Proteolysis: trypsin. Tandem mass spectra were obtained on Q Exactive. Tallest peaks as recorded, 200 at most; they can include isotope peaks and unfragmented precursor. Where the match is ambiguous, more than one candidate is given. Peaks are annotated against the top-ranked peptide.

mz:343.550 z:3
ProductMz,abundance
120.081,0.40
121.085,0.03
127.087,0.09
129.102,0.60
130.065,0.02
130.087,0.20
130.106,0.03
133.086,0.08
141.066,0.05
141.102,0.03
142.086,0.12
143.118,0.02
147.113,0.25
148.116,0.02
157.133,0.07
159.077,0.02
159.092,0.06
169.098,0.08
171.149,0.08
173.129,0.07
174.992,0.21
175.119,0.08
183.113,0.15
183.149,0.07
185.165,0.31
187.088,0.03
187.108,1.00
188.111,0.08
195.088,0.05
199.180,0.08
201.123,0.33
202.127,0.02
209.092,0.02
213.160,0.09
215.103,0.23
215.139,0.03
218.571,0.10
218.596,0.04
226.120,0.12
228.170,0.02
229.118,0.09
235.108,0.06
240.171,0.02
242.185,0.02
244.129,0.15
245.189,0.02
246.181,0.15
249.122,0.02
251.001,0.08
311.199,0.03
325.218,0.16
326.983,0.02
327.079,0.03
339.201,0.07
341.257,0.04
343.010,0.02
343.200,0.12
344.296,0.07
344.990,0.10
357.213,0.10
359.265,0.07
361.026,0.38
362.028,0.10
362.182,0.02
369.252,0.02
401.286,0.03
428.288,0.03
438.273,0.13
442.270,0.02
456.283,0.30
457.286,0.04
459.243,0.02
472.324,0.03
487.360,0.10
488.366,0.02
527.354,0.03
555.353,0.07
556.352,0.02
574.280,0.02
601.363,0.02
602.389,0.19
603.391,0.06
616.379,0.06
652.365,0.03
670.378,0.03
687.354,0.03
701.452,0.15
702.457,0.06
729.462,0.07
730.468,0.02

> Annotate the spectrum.
147.113 y1 +K, 246.181 y2 +V, 359.265 y3 +I, 487.360 y4 +K, 602.389 y5 +D, 701.452 y6 +V, 229.118 b2 +LD, 670.378 b6, 129.102 y1-H2O, 130.087 y1-NH3, 228.170 y2-H2O, 341.257 y3-H2O, 652.365 b6-H2O, 201.123 a2, 130.106 y1-H2O 13C, 148.116 y1 13C, 202.127 a2 13C, 488.366 y4 13C, 603.391 y5 13C, 702.457 y6 13C

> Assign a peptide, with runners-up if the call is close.
LDVVDKIVK
P(correct): 99%

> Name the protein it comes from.
Pyruvate carboxylase (AA0117_g6085, A0A177DP67, Alternaria alternata), residues 743 to 751.

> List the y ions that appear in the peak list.
y1, y2, y3, y4, y5 and y6.